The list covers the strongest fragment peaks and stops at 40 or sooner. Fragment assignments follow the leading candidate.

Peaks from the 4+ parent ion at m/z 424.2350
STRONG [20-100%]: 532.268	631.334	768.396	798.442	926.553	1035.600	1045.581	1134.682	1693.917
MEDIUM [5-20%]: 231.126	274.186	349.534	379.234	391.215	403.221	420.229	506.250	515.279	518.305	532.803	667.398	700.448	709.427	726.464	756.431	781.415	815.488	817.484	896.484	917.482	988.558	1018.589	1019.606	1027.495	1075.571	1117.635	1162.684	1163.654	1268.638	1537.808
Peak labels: 274.186 (y2 +VR) | 403.221 (y3 +E) | 532.268 (y4 +E) | 631.334 (y5 +V) | 768.396 (y6 +H) | 896.484 (y7 +K) | 506.250 (y8++ +D) | 1268.638 (y10 +EK) | 1537.808 (y12 +LR) | 798.442 (b6) | 926.553 (b7 +K) | 1162.684 (b9 +HV) | 781.415 (b6-NH3) | 391.215 (b6-NH3++) | 1045.581 (b8-H2O) | 1134.682 (a9) | 1693.917 (precursor)
Proposed peptides:
- RLREKDKHVEEVR (99%)
Modified residues: none | Calculated mass: 1692.9383 Da | Explained intensity: 67% | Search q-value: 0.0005 | Precursor neutral mass: 1692.911 Da

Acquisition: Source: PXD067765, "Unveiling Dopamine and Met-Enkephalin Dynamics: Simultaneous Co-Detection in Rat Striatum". Sample: Rattus norvegicus. Released neuropeptides captured on C18 microbeads placed on striatal slices, eluted and analysed by nanoLC-nanoESI-TIMS-MS/MS on a Bruker timsTOF Pro 2. Sample conditions: material: striatal slice releasate; extract: C18 microbead capture. The peptides went into the measurement without being digested by a protease. MS/MS acquired on timsTOF Pro 2.